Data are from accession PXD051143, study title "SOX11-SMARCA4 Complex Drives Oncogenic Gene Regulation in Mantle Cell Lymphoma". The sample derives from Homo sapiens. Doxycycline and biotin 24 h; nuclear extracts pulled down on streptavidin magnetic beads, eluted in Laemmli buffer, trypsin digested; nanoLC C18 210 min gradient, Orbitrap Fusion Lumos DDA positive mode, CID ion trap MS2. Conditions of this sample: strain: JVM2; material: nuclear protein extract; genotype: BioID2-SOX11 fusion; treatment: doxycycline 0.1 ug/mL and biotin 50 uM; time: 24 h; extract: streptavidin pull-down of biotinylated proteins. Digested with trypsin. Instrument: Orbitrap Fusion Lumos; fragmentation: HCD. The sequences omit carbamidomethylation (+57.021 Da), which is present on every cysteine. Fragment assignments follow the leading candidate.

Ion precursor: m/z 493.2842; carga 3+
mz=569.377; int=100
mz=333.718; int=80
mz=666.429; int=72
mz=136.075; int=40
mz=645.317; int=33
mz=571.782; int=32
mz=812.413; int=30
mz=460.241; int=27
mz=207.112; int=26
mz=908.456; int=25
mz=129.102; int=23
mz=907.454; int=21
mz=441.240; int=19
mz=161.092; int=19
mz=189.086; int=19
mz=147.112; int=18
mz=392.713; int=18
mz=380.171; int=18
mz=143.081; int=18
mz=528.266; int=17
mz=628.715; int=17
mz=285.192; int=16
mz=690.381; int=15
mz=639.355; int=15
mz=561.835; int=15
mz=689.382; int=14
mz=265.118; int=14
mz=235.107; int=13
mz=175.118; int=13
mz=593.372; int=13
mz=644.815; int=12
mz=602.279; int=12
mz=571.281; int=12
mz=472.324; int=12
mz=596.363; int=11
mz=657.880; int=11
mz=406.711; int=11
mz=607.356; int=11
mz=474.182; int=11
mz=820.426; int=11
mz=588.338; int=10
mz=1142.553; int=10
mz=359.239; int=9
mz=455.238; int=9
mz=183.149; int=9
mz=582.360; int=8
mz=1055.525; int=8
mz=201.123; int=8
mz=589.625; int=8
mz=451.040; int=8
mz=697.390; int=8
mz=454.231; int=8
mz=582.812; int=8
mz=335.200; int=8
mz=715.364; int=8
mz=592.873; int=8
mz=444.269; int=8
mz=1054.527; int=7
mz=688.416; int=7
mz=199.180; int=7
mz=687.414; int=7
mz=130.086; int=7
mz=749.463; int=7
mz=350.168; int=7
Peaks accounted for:
y1: 175.12
y3: 359.24
y4: 472.32
y5: 569.38
y5^2: 285.19
y6: 666.43
y6^2: 333.72
b4: 474.18
b5: 602.28
b6^2: 350.17
b7: 812.41
b7^2: 406.71
b8^2: 455.24
Assignment: N[Deamidated]DKDKPLPPLLAR
Assignment confidence: almost certain
Could also be: none close
Modified residues: deamidation on N1
Theoretical neutral mass: 1476.8300 Da
Cleavages seen: 8 of 12
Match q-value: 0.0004
Species: Homo sapiens
Observed mass: 1476.831 Da
Order taken from the database: N1-D4, L11-A12